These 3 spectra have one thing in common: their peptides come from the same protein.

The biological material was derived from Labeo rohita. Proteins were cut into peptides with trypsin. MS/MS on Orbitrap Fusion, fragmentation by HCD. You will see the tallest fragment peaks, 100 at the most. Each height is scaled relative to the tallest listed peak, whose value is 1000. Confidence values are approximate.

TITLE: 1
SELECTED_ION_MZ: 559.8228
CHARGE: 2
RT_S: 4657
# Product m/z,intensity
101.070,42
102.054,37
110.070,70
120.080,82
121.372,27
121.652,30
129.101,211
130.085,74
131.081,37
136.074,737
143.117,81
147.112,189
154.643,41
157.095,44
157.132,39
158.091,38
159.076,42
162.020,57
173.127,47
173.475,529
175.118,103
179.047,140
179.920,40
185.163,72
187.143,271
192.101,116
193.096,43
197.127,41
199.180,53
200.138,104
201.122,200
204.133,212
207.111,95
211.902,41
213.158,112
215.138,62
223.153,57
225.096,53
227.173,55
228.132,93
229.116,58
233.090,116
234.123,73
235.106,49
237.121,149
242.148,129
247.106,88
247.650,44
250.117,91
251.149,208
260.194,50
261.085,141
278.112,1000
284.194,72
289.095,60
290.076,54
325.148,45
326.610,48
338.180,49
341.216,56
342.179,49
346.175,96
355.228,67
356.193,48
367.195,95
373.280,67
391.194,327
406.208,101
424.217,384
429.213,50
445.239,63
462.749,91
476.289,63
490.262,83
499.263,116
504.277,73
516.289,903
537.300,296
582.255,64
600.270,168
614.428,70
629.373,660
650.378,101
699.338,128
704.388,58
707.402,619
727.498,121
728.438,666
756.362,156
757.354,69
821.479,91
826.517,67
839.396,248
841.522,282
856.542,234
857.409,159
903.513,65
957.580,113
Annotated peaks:
175.118 → y1
516.289 → y4
629.373 → y5
728.438 → y6
841.522 → y7
278.112 → b2
391.194 → b3
490.262 → b4
158.091 → y1-NH3
499.263 → y4-NH3
261.085 → b2-NH3
250.117 → a2
342.179 → int(PPF)
120.080 → Imm-F
136.074 → Imm-Y
Call: YNIVLPPFR (0.99)

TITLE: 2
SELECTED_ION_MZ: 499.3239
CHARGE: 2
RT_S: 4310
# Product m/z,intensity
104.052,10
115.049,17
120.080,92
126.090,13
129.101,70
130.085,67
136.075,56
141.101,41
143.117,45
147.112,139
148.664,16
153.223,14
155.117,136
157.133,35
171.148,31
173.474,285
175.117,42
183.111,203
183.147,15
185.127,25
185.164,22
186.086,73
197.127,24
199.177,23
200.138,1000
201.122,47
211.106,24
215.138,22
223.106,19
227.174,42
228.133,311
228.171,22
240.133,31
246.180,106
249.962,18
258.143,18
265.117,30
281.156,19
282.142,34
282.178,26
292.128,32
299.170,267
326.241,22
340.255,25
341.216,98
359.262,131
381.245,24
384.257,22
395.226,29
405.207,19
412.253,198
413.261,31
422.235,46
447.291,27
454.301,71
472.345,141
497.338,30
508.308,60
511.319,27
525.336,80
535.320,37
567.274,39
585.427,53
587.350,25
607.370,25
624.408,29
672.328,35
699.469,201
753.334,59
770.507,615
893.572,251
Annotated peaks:
147.112 → y1
246.180 → y2
359.262 → y3
472.345 → y4
585.427 → y5
699.469 → y6
770.507 → y7
228.133 → b2
299.170 → b3
129.101 → y1-H2O
130.085 → y1-NH3
211.106 → b2-NH3
281.156 → b3-H2O
282.142 → b3-NH3
200.138 → a2
157.133 → int(LA-CO)
185.127 → int(LA)
186.086 → int(AN)
199.177 → int(IL-CO)
227.174 → int(IL)
326.241 → int(LLV)
340.255 → int(ILL)
341.216 → int(NIL)
412.253 → int(LANI)
454.301 → int(NILL)
Call: NLANILLVK (0.99)

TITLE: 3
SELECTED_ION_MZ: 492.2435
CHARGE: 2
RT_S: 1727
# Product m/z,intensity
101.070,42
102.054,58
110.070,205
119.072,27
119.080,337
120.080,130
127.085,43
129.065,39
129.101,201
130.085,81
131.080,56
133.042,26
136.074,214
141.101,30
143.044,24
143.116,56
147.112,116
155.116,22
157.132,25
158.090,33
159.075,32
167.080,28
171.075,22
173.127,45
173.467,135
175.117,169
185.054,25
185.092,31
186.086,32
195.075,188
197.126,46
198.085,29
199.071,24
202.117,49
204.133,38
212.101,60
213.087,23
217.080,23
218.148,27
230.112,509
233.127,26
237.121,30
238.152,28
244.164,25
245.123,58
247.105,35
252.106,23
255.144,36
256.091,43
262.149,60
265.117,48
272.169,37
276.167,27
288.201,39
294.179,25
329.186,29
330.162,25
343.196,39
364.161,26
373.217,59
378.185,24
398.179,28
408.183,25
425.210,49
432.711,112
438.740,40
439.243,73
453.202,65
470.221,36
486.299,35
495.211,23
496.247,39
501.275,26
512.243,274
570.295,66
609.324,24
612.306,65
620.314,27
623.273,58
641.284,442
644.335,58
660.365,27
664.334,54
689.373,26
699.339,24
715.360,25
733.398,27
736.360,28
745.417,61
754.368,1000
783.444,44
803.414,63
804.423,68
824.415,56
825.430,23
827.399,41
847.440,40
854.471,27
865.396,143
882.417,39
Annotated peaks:
175.117 → y1
262.149 → y2
425.210 → y3
512.243 → y4
641.284 → y5
754.368 → y6
882.417 → y7
230.112 → b2
343.196 → b3
158.090 → y1-NH3
245.123 → y2-NH3
408.183 → y3-NH3
495.211 → y4-NH3
623.273 → y5-H2O
736.360 → y6-H2O
865.396 → y7-NH3
432.711 → y7-H2O^2+
212.101 → b2-H2O
213.087 → b2-NH3
202.117 → a2
199.071 → int(ES-H2O)
217.080 → int(ES)
330.162 → int(LES)
101.070 → Imm-Q
102.054 → Imm-E
136.074 → Imm-Y
Call: TQLESYSR (0.99)
Another precursor seems to contribute: TGYYQPTR/2 at m/z 493.24, with b2 159.075, y2 276.167, y3 373.217, y4 501.275, y5 664.334, y6 827.399

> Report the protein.
Laminin subunit alpha-3 (H4Q32_000434, A0ABQ8LKR2).

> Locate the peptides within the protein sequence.
TQLESYSR (179-186), NLANILLVK (478-486), YNIVLPPFR (896-904).

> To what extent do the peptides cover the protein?
Sequence coverage: 26/1343 residues, 2%.